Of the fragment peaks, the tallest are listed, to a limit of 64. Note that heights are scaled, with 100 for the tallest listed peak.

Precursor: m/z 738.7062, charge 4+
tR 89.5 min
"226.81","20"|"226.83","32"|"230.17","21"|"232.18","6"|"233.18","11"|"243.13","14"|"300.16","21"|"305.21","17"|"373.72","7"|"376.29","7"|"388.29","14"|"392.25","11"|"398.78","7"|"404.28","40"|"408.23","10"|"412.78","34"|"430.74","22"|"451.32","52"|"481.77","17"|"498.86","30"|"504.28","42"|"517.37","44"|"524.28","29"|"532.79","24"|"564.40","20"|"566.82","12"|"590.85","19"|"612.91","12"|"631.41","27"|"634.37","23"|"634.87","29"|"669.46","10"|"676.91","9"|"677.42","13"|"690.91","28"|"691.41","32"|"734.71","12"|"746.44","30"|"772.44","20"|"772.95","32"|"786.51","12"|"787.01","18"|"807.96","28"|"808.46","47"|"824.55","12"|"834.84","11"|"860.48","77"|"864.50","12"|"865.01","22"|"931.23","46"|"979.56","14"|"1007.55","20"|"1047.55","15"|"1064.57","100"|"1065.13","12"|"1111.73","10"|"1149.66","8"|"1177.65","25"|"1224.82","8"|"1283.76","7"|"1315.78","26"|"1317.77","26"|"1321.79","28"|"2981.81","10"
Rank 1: (tmtpro)-SK(tmtpro)PMQSLYALLDK(tmtpro)IK(tmtpro)
Match confidence: confident, 99%
Modified residues: a TMTpro tag on the N-terminus, a TMTpro tag on K2, a TMTpro tag on K13 and a TMTpro tag on K15 | Molecular formula: C111[13C]28H235N23[15N]8O34S | Monoisotopic mass: 2950.8036 Da | Precursor mass error: -2.7 ppm | Protein match: Nitrogen fixation specific regulatory protein NifA (nifA, Q6MRD2) | Protein's organism: Bdellovibrio bacteriovorus | Precursor neutral mass: 2950.796 Da
Annotation: y_1+ (451.32) | b_9++ 13C (808.46) | b_2++ (412.78) | b_7++ 13C (691.41) | b_8++ 13C (772.95) | y_3++ (498.86) | b_6++ 13C (634.87) | b_7++ (690.91) | b_9++ (807.96) | b_6++ (634.37) | b_10++ 13C (865.01) | y_2+ (564.40) | b_8++ (772.44) | b_5++ (590.85) | y_8++ 13C (787.01) | cleaved tag (305.21) | y_8++ (786.51) | b_2+ (824.55) | b_10++ (864.50) | y_5++ (612.91) | b_1+ (392.25) | y_4+ (1111.73) | y_6++ (669.46) | y_5+ (1224.82)

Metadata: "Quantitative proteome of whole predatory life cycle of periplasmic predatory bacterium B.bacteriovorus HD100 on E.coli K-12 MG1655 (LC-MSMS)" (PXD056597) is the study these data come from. The sample comes from Bdellovibrio bacteriovorus HD100. Proteins were digested with trypsin. Acquired on Orbitrap Fusion Lumos.